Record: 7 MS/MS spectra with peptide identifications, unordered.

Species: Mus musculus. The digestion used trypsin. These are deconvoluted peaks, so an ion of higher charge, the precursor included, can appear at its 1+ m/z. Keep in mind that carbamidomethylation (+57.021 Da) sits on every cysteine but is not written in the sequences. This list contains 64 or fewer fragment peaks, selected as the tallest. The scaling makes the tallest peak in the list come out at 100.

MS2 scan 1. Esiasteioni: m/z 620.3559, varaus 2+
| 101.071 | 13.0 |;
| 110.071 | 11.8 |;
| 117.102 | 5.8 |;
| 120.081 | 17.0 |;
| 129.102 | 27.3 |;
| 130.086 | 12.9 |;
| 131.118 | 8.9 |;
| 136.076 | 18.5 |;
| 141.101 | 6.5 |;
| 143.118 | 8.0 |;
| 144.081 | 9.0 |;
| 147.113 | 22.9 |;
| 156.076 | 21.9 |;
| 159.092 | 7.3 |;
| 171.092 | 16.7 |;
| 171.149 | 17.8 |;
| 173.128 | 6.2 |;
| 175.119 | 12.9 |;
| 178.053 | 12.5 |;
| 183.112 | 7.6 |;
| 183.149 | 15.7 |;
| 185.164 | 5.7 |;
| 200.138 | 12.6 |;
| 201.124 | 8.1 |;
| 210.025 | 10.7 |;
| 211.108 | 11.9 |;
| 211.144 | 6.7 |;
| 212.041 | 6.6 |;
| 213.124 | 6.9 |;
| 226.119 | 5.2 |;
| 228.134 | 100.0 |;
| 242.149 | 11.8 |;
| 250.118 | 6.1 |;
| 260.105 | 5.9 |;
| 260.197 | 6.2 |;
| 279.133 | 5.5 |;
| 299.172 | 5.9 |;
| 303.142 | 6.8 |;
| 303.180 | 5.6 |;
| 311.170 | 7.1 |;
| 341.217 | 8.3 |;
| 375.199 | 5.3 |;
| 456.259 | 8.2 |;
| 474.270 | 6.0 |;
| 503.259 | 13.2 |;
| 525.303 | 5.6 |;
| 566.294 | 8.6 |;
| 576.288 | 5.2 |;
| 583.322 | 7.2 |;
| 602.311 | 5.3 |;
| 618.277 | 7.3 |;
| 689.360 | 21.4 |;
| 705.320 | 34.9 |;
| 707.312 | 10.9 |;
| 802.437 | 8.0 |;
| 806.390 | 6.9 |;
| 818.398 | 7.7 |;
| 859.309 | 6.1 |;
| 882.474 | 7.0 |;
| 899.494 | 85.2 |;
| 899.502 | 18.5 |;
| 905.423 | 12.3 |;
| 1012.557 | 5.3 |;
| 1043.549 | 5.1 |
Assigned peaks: y1 +K (147.11) | y3 +NN (375.20) | y4 +V (474.27) | y6 +SQ (689.36) | y7 +I (802.44) | y8 +P (899.49) | b2 +LN (228.13) | b3 +I (341.22) | y1-H2O (129.10) | y1-NH3 (130.09) | y4-H2O (456.26) | y8-NH3 (882.47) | b2-NH3 (211.11) | a2 (200.14) | PISQV internal (525.30) | imm(Q) (101.07)
Rank 1: LNIPISQVNNK (very strong)
Modifications: none
Mass error: -0.8 ppm
Share of listed intensity explained: 43%
Cleavages seen: 7 of 10
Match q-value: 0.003

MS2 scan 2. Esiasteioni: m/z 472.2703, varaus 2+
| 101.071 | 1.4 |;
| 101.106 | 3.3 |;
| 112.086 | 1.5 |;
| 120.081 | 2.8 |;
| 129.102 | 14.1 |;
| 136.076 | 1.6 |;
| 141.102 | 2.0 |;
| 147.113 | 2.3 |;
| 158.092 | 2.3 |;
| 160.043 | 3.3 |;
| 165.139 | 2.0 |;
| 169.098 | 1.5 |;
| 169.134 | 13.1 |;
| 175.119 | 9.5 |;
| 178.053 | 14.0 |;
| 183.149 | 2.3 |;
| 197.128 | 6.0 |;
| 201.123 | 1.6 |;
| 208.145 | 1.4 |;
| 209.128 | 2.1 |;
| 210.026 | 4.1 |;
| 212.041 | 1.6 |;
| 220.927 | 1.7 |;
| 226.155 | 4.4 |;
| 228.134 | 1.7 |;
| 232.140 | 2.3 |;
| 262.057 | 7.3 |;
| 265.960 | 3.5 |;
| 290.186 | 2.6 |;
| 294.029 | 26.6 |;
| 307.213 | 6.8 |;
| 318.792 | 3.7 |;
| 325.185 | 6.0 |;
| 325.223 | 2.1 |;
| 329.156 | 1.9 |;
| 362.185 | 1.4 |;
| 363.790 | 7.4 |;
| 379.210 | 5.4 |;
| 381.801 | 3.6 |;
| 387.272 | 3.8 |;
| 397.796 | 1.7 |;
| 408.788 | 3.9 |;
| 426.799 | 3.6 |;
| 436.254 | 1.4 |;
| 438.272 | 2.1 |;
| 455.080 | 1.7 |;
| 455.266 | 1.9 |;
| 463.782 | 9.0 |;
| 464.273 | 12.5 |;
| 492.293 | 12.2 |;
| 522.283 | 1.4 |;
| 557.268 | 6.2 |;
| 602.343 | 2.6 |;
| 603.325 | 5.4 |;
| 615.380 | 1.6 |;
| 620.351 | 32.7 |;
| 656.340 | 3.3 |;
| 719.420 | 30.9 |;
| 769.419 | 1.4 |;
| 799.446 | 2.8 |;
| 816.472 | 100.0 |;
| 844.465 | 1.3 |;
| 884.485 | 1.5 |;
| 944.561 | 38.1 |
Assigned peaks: y1 +R (175.12) | y3 +VL (387.27) | y5 +LD (615.38) | b3 +RGD (329.16) | b5 +LD (557.27) | b6 +V (656.34) | b7 +L (769.42) | y1-NH3 (158.09) | imm(R-NH3) (112.09)
Rank 1: RGDLDVLR (strong)
Modifications: none
Mass error: +1.4 ppm
Share of listed intensity explained: 7%
Cleavages seen: 4 of 7
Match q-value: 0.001

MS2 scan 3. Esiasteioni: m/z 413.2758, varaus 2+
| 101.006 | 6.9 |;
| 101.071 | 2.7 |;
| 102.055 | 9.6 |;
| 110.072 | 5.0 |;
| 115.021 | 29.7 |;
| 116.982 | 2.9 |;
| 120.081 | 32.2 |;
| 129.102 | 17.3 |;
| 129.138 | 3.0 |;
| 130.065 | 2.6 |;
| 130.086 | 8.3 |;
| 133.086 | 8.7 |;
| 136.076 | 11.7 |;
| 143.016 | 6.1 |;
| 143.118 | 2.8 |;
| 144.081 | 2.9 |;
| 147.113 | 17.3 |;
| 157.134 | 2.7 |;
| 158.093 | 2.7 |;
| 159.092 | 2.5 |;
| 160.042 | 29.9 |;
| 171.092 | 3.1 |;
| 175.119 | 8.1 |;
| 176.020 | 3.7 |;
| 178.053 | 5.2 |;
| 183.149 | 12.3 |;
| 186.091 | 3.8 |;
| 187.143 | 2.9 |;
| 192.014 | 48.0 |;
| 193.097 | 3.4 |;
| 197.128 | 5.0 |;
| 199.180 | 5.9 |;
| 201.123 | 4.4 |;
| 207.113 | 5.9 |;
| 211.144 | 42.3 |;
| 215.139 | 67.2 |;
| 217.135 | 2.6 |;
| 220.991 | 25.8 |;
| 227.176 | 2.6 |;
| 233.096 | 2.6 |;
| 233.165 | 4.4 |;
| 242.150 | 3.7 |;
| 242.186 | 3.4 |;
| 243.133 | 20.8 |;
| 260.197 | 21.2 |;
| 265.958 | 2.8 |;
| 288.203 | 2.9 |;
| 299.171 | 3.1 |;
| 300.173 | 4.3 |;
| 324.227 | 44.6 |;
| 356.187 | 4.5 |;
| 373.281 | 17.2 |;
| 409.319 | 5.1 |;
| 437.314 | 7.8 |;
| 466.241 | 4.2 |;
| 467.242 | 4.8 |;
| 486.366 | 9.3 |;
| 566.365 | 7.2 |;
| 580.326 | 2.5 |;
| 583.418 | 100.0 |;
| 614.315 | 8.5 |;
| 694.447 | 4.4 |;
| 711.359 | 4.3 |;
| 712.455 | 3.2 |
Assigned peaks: y1 +K (147.11) | y2 +L (260.20) | y3 +I (373.28) | y4 +L (486.37) | y5 +P (583.42) | y6 +E (712.46) | b2 +LE (243.13) | y1-H2O (129.10) | y1-NH3 (130.09) | y2-H2O (242.19) | y6-H2O (694.45) | a2 (215.14) | PLI internal (324.23) | PLIL internal (437.31) | imm(E) (102.06)
Rank 1: LEPLILK (strong)
Modifications: none
Mass error: -0.1 ppm
Share of listed intensity explained: 46%
Cleavages seen: 6 of 6
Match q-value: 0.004

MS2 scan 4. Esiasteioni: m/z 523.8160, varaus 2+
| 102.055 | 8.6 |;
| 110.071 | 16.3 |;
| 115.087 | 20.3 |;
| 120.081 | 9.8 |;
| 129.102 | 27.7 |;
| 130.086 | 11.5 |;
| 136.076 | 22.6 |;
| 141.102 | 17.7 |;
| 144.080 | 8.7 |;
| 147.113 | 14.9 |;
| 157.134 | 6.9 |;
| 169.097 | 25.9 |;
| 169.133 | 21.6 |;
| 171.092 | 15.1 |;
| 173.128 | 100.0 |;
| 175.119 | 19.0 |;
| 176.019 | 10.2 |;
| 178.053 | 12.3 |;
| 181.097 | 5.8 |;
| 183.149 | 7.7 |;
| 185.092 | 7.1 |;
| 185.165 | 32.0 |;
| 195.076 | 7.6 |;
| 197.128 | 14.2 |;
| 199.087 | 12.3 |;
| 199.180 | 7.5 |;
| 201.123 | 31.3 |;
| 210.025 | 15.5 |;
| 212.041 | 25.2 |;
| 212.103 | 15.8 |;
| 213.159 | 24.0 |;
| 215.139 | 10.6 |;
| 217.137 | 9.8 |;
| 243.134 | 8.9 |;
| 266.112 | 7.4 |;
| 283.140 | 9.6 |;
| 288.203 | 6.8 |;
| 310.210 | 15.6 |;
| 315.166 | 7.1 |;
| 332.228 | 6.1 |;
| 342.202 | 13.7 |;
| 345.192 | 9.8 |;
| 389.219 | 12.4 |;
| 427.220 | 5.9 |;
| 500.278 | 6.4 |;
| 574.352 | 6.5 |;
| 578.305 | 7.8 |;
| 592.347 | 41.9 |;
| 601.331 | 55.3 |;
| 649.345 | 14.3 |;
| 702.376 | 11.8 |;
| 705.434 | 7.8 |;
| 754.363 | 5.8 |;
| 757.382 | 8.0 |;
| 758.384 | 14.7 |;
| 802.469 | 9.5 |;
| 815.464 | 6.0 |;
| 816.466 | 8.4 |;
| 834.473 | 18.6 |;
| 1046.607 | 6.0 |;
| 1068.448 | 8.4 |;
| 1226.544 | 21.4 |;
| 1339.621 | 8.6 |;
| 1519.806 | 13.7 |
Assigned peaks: y1 +K (147.11) | y3 +KG (332.23) | y5 +PY (592.35) | y6 +I (705.43) | y7 +E (834.47) | b2 +IV (213.16) | b3 +E (342.20) | y1-H2O (129.10) | y1-NH3 (130.09) | y7-H2O (816.47) | a2 (185.17) | PYK internal (389.22) | imm(E) (102.06) | imm(Y) (136.08)
Rank 1: IVEIPYKGK (very strong)
Modifications: none
Mass error: +0.3 ppm
Share of listed intensity explained: 26%
Cleavages seen: 5 of 8
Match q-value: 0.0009

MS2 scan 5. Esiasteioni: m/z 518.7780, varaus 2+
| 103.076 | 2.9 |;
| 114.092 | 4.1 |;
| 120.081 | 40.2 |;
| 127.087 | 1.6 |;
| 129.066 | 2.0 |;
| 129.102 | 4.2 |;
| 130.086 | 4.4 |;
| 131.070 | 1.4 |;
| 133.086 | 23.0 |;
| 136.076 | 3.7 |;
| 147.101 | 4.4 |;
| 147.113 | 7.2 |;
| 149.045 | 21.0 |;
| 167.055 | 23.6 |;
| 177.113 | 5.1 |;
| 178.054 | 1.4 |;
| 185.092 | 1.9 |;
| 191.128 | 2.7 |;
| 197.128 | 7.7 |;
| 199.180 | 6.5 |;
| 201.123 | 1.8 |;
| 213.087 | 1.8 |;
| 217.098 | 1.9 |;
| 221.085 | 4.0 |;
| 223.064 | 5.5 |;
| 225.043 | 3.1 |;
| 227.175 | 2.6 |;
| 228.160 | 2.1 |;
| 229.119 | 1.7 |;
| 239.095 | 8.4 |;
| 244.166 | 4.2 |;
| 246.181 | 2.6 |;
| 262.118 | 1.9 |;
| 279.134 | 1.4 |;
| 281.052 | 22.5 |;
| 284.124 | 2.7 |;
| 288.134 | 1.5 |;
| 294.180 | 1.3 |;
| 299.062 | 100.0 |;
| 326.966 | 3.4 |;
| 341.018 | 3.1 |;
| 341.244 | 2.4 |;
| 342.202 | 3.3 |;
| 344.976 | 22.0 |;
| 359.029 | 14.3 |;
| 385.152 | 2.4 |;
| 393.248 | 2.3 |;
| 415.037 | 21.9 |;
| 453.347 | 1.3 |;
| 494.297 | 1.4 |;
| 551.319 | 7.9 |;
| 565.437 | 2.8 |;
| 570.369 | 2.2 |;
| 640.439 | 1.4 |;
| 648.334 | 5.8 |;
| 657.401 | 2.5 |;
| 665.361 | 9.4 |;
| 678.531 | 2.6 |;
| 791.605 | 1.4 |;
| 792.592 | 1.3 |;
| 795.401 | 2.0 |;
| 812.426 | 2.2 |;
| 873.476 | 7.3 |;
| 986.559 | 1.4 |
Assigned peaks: y1 +K (147.11) | y2 +V (246.18) | y3 +F (393.25) | y4 +T (494.30) | y5 +G (551.32) | y6 +N (665.36) | y7 +F (812.43) | y1-H2O (129.10) | y1-NH3 (130.09) | y6-NH3 (648.33) | y7-NH3 (795.40) | a2 (197.13) | imm(F) (120.08)
Rank 1: [Gln->pyro-Glu]-QIFNGTFVK (very strong)
Modifications: cyclisation to pyroglutamate on the N-terminus
Mass error: +2.4 ppm
Share of listed intensity explained: 21%
Cleavages seen: 7 of 8
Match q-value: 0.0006

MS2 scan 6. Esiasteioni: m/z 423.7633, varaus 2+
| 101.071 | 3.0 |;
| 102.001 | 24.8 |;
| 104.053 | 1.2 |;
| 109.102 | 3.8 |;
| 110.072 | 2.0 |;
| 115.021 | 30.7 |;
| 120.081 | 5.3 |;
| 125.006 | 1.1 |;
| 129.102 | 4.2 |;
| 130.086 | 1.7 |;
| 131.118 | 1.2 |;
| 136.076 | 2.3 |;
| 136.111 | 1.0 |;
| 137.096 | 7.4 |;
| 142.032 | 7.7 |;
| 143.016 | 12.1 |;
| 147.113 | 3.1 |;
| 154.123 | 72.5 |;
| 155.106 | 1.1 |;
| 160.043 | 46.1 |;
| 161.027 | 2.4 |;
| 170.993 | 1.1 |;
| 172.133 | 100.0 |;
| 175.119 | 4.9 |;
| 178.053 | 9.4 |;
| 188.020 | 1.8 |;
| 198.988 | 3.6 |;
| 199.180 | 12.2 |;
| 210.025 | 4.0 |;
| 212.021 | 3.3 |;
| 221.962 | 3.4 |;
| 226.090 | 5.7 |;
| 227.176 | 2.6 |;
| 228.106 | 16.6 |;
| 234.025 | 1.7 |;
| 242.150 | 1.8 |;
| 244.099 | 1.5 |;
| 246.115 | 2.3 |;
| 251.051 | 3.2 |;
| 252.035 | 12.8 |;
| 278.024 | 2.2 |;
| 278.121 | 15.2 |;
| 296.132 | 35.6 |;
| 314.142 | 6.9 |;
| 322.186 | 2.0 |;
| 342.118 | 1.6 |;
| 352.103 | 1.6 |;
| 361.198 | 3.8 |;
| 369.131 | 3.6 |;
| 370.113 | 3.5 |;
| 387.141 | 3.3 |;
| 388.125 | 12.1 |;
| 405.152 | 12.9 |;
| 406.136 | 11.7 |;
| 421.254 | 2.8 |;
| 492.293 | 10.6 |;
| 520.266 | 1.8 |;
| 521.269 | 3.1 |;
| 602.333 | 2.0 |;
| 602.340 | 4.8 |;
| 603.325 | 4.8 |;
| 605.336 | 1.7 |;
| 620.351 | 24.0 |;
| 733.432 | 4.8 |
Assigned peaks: y1 +R (175.12) | y2 +F (322.19) | y3 +V (421.25) | y4 +A (492.29) | y5 +Q (620.35) | y6 +L (733.43) | b2 +LL (227.18) | y5-NH3 (603.33) | a2 (199.18) | imm(Q) (101.07) | imm(F) (120.08)
Rank 1: LLQAVFR (strong)
Modifications: none
Mass error: -0.3 ppm
Share of listed intensity explained: 13%
Cleavages seen: 6 of 6

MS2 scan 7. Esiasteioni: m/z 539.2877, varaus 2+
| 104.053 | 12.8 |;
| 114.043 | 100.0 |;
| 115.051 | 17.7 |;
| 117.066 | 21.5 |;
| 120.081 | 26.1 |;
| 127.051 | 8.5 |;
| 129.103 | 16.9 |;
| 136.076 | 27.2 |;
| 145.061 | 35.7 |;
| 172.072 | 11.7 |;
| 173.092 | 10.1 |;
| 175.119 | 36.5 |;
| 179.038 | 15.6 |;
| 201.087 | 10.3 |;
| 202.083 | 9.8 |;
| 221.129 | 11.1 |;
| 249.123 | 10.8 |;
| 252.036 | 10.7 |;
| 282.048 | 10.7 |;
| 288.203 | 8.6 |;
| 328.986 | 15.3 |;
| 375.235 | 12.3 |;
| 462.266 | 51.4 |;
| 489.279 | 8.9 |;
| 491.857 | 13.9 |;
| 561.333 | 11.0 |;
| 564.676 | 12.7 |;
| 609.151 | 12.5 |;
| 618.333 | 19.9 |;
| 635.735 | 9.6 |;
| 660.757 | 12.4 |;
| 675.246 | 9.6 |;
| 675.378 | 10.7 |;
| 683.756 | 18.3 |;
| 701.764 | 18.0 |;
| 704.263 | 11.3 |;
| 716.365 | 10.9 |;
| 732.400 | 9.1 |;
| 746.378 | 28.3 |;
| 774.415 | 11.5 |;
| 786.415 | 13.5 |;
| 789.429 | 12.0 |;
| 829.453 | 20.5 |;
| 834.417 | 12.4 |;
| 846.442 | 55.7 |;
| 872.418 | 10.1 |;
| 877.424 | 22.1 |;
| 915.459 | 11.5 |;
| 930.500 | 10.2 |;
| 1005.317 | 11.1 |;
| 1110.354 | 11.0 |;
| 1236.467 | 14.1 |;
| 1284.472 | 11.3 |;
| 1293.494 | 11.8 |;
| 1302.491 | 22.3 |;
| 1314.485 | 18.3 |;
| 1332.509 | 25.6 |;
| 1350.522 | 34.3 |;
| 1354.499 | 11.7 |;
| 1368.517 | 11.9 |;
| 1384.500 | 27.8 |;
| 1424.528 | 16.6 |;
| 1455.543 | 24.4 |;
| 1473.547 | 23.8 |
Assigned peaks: y6 (716.37) | y7 +I (829.45) | y8 +T (930.50) | b2 +FT (249.12) | b7 (834.42) | y1-H2O (129.10) | a2 (221.13) | imm(F) (120.08)
Rank 1: FTISRDNPK (strong)
Modifications: none
Mass error: -0.6 ppm
Share of listed intensity explained: 10%
Cleavages seen: 4 of 8
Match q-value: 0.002